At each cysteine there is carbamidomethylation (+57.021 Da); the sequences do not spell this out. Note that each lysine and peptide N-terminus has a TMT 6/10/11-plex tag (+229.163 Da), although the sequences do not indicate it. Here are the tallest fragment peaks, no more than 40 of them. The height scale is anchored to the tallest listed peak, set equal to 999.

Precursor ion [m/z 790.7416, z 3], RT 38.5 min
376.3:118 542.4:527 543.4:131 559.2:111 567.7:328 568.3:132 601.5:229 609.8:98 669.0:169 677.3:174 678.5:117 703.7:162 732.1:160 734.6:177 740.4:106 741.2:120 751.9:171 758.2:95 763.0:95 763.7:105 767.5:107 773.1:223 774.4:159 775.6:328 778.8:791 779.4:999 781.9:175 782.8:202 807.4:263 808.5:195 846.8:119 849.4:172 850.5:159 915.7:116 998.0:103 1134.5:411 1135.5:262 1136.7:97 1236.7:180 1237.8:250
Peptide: ALQPPAPSGSTPSTPVEFDSR (good, 90%)
PTMs: only the fixed ones | Theoretical neutral mass: 2369.2066 Da | Precursor error: -1.5 ppm | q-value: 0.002 | Protein match: Eukaryotic translation initiation factor 4 gamma 3 (EIF4G3, O43432) | Species: Homo sapiens | Measured neutral mass: 2369.203 Da | Peptide ends: one end was not made by the enzyme | Order not fixed by the main ion series: A1-Q3, P4-A6, P7-T11, P12-T14, P15-F18, D19-R21
Fragment ions: 849.4 y(7), 1134.5 y(10), 567.7 y(10)²⁺, 782.8 y(15)²⁺, 542.4 b(3), 807.4 b(6), 1236.7 b(11), 998.0 b(18)²⁺, 779.4 a(6), 543.4 b(3) 13C

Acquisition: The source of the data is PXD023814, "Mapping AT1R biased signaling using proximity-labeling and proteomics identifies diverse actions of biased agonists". Origin (species): Homo sapiens. Recorded for this sample: material: cells (streptavidin-enriched proximity-labeled proteins); genotype: doxycycline-inducible AT1R-APEX overexpression; extract: biotin-streptavidin enrichment; method: TMT multiplexed labeling, Orbitrap. Digestion: trypsin. The data were collected using CID fragmentation. Fragment m/z values are accurate only to about 0.5.